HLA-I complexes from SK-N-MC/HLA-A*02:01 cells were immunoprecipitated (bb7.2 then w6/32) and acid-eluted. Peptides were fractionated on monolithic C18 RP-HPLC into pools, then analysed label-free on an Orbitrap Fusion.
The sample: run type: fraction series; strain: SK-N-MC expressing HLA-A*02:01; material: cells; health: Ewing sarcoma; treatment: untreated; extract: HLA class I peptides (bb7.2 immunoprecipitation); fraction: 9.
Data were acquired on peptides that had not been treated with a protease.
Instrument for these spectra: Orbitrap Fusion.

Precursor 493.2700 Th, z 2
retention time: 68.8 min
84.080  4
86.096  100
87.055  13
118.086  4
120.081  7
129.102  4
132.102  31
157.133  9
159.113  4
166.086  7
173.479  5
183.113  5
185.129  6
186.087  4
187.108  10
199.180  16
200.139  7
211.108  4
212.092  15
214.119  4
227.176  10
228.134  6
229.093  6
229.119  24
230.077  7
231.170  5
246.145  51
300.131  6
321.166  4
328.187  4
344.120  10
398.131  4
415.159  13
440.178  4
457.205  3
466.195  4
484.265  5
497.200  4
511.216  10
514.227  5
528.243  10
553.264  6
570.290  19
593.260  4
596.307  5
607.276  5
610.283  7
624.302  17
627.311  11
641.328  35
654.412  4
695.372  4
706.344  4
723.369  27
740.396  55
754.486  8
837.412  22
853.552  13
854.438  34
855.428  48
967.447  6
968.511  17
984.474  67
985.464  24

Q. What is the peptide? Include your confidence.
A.
#1 ILDNNAVNL - near certain

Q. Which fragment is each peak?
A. 86.10 imm(L/I), 740.40 b7, 246.15 y2, 855.43 y8-NH3, 641.33 b6, 854.44 b8, 132.10 y1, 723.37 b7-NH3, 229.12 y2-NH3, 837.41 b8-NH3, 570.29 b5, 624.30 b6-NH3, 199.18 a2, 87.06 imm(N), 415.16 int DNNA, 627.31 y6-NH3, 344.12 int DNN, 227.18 b2, 230.08 int DN, 229.09 int NN, 300.13 int NNA, 228.13 y2-H2O, 553.26 b5-NH3, 484.27 parent-H2O^2, 214.12 int VN, 186.09 int NA, 328.19 y3-NH3, 457.21 int LDNN

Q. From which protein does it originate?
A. Transmembrane protein 19 (TMEM19, Q96HH6), residues 307 to 315.

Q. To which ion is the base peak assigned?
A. The peak at m/z 86.096 belongs to imm(L/I), i.e. the immonium ion of leucine or isoleucine.

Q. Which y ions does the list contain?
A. y1 and y2.

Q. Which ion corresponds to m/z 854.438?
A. The signal at m/z 854.438 corresponds to b8, namely the first 8 residues (ILDNNAVN), charge 1+.